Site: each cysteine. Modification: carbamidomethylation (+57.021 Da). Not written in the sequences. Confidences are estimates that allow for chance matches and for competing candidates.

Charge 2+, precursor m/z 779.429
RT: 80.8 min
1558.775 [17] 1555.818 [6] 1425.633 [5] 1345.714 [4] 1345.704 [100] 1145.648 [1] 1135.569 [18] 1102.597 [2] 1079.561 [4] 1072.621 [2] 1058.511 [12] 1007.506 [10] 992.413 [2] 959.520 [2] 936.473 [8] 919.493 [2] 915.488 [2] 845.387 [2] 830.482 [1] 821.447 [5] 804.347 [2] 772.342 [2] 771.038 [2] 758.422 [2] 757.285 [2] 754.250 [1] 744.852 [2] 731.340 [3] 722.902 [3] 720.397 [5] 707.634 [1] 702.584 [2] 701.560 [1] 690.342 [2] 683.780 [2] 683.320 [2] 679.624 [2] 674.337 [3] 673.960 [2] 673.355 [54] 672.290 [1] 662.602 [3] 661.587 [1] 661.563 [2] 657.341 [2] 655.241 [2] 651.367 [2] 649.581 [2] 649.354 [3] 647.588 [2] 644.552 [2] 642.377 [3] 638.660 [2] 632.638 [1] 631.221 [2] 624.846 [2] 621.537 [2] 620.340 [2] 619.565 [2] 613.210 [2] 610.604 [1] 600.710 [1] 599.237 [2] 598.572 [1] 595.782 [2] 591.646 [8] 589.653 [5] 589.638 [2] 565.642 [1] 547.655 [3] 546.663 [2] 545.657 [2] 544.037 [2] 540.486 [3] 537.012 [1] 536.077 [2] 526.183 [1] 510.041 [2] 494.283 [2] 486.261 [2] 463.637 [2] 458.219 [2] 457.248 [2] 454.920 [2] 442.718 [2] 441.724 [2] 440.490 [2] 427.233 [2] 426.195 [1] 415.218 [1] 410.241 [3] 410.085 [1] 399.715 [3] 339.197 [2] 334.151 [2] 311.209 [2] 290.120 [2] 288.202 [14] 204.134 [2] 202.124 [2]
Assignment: LVPLGAADTAVFDIR
Estimated confidence: 99%
Lower-ranked matches: none found
Mods: none | Bonds covered: 7 of 14 | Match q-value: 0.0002 | From protein: Multivesicular body subunit 12A (MVB12A, Q3T0N1) | Residues: 109-123 | Measured neutral mass: 1556.843 Da | Order taken from the database: L1-V2, P3-L4, G5-A6, A10-D13, I14-R15
Fragment matches:
288.202  y2
720.397  y6
821.447  y7
936.473  y8
1007.506  y9
1135.569  y11
1345.714  y13
673.355  y13^2
410.241  int. PLGAA

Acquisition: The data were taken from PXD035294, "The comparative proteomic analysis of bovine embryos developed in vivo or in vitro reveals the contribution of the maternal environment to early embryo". Sample origin: Bos taurus. Proteolysis was carried out with trypsin. Note that the instrument was timsTOF.